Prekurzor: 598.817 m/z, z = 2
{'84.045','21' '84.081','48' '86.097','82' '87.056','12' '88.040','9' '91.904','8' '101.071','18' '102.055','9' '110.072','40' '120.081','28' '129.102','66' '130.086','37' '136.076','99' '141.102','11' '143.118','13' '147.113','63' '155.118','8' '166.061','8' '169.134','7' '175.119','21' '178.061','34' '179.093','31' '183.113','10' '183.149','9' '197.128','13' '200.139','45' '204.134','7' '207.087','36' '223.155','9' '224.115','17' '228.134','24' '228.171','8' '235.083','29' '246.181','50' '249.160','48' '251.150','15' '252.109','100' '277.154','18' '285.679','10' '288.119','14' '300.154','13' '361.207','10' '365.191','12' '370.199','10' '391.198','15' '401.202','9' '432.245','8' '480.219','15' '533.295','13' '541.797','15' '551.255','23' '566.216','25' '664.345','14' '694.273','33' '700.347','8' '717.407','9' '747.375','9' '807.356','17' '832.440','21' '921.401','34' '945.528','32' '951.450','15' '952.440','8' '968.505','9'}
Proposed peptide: [Carbamidomethyl]-GHLDALTADVK (confidence 65%); or GH[Carbamidomethyl]LDALTADVK (confidence 20%); or another sequence or form (confidence 15%)
Assignments, assuming the first: {"252.11": "b2", "86.10": "imm(L/I)", "129.10": "y1-H2O", "147.11": "y1", "246.18": "y2", "84.08": "imm(K-NH3)", "110.07": "imm(H)", "130.09": "y1-NH3", "945.53": "y9", "551.26": "b5", "832.44": "y8", "224.12": "a2", "951.45": "b9", "541.80": "y10++", "480.22": "b4", "664.35": "b6", "288.12": "TAD internal", "300.15": "LDA internal", "533.30": "y5", "365.19": "b3", "87.06": "a1", "361.21": "y3", "88.04": "imm(D)", "747.38": "b7-H2O", "401.20": "DALT internal", "717.41": "y7", "432.25": "y4", "228.17": "y2-H2O"}

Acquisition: Sample organism: Homo sapiens. Sample conditions: strain: HEK293T; material: cells; treatment: paclitaxel (mitotic arrest); time: mitosis; medium: DMEM with 10% fetal bovine serum; extract: anti-FLAG immunoprecipitation, in-gel digest. Digest: trypsin. Run on Q Exactive HF, fragmented with HCD.